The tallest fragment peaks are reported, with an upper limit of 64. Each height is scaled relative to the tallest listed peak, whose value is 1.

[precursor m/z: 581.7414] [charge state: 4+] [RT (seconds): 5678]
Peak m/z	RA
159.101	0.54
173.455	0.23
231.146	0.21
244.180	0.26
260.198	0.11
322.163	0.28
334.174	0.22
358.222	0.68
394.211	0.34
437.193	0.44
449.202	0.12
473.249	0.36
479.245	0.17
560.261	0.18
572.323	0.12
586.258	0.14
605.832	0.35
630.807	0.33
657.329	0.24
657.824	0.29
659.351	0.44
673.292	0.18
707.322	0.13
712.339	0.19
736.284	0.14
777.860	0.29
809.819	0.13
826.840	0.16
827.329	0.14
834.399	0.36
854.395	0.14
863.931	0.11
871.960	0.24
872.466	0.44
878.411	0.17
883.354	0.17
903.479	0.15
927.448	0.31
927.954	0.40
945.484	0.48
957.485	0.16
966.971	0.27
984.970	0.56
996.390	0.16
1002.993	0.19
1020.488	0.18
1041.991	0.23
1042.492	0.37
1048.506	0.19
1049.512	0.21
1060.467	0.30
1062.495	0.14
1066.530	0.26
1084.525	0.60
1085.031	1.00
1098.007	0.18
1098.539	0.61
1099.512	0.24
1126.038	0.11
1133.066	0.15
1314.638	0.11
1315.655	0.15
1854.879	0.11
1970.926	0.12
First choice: STQDHSLC[Carbamidomethyl]YSDC[Carbamidomethyl]FFYHEK - 0.90
Mods: carbamidomethylation on C8 and carbamidomethylation on C12
Chemical formula: C101H138N26O34S2
Monoisotopic mass: 2322.9310 Da
Cleavages seen: 7 of 17
Protein's organism: Mus musculus
Order not shown by the fragments: S1-Q3, L7-C12, Y15-K18
Fragment ions: 334.17 -> c3, 673.29 -> c6, 560.26 -> z4, 883.35 -> c14++, 996.39 -> z15++, 826.84 -> z12++, 854.40 -> z6, 586.26 -> c5, 736.28 -> c12++, 707.32 -> z5, 809.82 -> c13++, 449.20 -> c4

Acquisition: The biological source of the sample is Mus musculus. Protease used: trypsin. Acquired on LTQ Orbitrap Elite with ETD.